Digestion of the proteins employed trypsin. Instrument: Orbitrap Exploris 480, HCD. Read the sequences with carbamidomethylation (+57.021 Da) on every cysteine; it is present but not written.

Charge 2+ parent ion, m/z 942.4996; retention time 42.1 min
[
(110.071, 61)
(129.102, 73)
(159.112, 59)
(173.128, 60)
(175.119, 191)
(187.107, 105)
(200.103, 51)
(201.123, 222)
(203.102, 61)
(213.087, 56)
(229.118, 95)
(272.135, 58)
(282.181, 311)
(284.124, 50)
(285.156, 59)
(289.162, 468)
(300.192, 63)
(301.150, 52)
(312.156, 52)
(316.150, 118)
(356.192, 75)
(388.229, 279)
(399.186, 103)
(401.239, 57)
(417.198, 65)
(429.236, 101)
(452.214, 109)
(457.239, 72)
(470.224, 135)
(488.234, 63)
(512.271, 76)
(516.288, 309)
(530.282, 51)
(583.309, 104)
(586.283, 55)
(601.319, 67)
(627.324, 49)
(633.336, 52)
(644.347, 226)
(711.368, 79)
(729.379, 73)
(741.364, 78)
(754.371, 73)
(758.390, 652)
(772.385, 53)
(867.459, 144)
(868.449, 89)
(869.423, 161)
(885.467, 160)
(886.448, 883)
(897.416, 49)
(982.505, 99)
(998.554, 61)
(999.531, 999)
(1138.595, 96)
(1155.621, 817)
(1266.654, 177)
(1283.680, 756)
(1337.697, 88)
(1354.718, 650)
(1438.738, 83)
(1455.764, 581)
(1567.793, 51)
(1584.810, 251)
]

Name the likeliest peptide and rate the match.
ISVETAQK(fo)LQNQQVNR (prob. 90%)

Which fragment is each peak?
175.119: y1
289.162: y2
388.229: y3
516.288: y4
644.347: y5
758.390: y6
886.448: y7
999.531: y8
1155.621: y9
1283.680: y10
1354.718: y11
1455.764: y12
1584.810: y13
201.123: b2
300.192: b3
429.236: b4
530.282: b5
601.319: b6
729.379: b7
885.467: b8
998.554: b9
272.135: y2-17
627.324: y5-17
741.364: y6-17
869.423: y7-17
982.505: y8-17
1138.595: y9-17
1266.654: y10-17
1337.697: y11-17
1438.738: y12-17
1567.793: y13-17
282.181: b3-18
512.271: b5-18
583.309: b6-18
711.368: b7-18
867.459: b8-18
173.128: a2
401.239: a4
159.112: internal SV-28
187.107: internal SV
200.103: internal AQ
229.118: internal VE
285.156: internal QK(fo)
301.150: internal TAQ
316.150: internal SVE
356.192: internal AQK(fo)
417.198: internal SVET
457.239: internal TAQK(fo)